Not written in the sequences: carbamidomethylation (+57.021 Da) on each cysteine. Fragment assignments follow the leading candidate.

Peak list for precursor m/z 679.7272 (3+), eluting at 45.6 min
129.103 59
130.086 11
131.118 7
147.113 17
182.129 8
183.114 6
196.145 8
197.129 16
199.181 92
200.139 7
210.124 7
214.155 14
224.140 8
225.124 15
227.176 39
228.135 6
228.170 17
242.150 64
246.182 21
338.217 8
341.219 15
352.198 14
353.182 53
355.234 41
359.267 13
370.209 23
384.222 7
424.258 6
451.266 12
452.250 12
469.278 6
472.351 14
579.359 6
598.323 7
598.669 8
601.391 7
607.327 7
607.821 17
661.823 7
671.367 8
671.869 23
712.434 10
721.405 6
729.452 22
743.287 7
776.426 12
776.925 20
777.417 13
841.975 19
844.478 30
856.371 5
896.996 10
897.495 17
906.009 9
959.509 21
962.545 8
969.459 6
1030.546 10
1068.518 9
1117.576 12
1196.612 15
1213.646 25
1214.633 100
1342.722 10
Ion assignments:
- y1 +K, 147.113
- y2 +V, 246.182
- y3 +L, 359.267
- y4 +L, 472.351
- y5 +E, 601.391
- y6 +Q, 729.452
- y7 +D, 844.478
- y8 +N(deam), 959.509
- y9 +A, 1030.546
- y10 +S, 1117.576
- y11 +P, 1214.633
- y11^2, 607.821
- y12 +K, 1342.722
- y12^2, 671.869
- y13^2 +V, 721.405
- y15^2 +LQ, 841.975
- y16^2 +Q, 906.009
- y17^2 +L, 962.545
- b2 +IL, 227.176
- b3 +Q, 355.234
- y1-18, 129.103
- y1-17, 130.086
- y2-18, 228.170
- y6-17, 712.434
- y11-18, 1196.612
- y14-18^2, 776.426
- y14-17^2, 776.925
- y16-18^2, 896.996
- y16-17^2, 897.495
- b5-17, 579.359
- a2, 199.181
- int(QV-28), 200.139
- int(LQ-28), 214.155
- int(QV), 228.135
- int(LQ), 242.150
- int(LQV), 341.219
- int(QLQ), 370.209
- int(QLQV), 469.278
Call: ILQLQVKPSAN(deam)DQELLVK
Assignment confidence: confident
Modifications: deamidation on N11 | Molecular formula: C91H157N23O29 | Calculated mass: 2036.1518 Da | Precursor error: +3.9 ppm | Matched intensity: 75% | Cleavages seen: 16 of 17

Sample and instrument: This sample is of Homo sapiens origin. Fragment ions were generated by HCD.